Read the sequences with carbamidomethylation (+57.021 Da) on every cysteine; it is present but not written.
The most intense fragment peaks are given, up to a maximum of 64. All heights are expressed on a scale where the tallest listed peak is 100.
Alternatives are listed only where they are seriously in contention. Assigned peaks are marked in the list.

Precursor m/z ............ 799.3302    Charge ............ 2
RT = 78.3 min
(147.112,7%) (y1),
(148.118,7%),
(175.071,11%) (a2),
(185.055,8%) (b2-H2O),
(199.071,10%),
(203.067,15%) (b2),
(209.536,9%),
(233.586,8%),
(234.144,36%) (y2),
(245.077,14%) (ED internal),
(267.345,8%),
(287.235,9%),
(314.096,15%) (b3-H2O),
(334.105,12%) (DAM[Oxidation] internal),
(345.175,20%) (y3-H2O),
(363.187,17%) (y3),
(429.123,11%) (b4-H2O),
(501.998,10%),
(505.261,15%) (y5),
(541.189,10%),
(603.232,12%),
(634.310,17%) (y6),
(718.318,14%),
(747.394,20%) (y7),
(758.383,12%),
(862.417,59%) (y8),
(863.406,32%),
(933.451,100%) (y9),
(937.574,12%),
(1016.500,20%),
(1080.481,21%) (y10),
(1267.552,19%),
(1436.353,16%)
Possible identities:
1. DSEDAM[Oxidation]ADLEAAESK: 99%
Modifications: oxidation on M6
Chemical formula: C62H100N16O31S
Precursor mass error: -0.2 ppm
Intensity explained: 66%
Cleavages seen: 10 of 14
From protein: Type 2 DNA topoisomerase 6 subunit B (top6B, Q6MJB6)
Position in protein: 516-530
Organism: Bdellovibrio bacteriovorus

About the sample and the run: Recorded for this sample: organism: Bdellovibrio bacteriovorus; material: cells; extract: whole cell extract; method: Q Exactive, HCD, 120 min gradient. The peptides come from proteins digested with trypsin. For these spectra the fragmentation method was HCD.